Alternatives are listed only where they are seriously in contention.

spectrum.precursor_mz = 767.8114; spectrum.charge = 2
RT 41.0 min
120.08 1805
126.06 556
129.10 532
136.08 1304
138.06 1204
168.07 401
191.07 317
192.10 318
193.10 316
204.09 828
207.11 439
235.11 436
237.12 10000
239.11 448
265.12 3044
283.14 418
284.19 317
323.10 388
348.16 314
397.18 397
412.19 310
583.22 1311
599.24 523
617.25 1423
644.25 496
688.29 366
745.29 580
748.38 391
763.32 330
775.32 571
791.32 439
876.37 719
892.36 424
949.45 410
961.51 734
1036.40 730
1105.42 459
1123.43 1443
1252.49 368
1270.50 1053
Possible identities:
* TYFSC(+57.02)TSAHTSTGD - firm, 99%
PTMs: carbamidomethylation on C5
Molecular formula: C63H91N17O26S
Monoisotopic mass: 1533.6042 Da
Precursor error: +2.6 ppm
Bond coverage: 8 of 13
Measured neutral mass: 1533.608 Da
Specificity: one end was not made by the enzyme
Residues the ladder does not order: T1-Y2, H9-T12, G13-D14
Identified fragments: 237.12 a2; 265.12 b2; 120.08 Imm-F; 1123.43 y11; 617.25 y6; 136.08 Imm-Y; 1270.50 y12; 1036.40 y10; 876.37 y9; 775.32 y8; 599.24 y6-18; 1105.42 y11-18; 239.11 internal HT; 207.11 internal FS-28; 235.11 internal FS; 397.18 internal TSAH; 1252.49 y12-18; 688.29 y7; 191.07 y2; 412.19 b3

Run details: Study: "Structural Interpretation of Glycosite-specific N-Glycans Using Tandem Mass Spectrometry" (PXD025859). The digest was prepared with trypsin. MS/MS on Orbitrap Fusion Lumos, fragmentation by HCD.